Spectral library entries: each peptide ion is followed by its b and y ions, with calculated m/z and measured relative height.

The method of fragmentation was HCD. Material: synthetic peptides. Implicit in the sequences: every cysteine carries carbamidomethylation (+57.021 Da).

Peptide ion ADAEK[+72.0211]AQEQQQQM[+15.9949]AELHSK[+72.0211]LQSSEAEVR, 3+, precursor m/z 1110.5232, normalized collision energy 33
175.119 71 y1
187.071 39 b2
258.108 100 b3
274.187 77 y2
587.267 57 b5
658.304 31 b6
777.374 75 y7
905.432 47 y8
1018.516 88 y9
1218.632 42 y10
1305.664 94 y11
1320.614 45 b22++
1372.151 72 y23++
1442.723 77 y12

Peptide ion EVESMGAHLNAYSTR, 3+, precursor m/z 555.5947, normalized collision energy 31
175.119 37 y1
229.118 60 b2
276.167 5 y2
299.153 3 y5++
358.161 1 b3
363.199 39 y3
445.193 1 b4
481.246 80 y8++
516.765 19 y9++
526.262 31 y4
545.275 100 y10++
597.299 39 y5
610.796 59 y11++
654.312 95 y12++
711.342 96 y6
718.833 63 y13++
768.367 2 y14++
824.426 71 y7
841.351 3 b8
954.435 1 b9
961.485 31 y8
1032.522 1 y9
1089.544 11 y10
1139.515 1 b11
1220.584 4 y11

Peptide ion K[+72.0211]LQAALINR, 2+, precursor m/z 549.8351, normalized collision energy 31
175.119 90 y1
289.162 13 y2
314.207 39 b2
393.235 5 y7++
402.246 23 y3
442.266 14 b3
449.777 2 y8++
513.303 6 b4
515.330 15 y4
584.340 3 b5
586.367 30 y5
657.404 61 y6
785.463 100 y7
810.508 1 b7
898.547 20 y8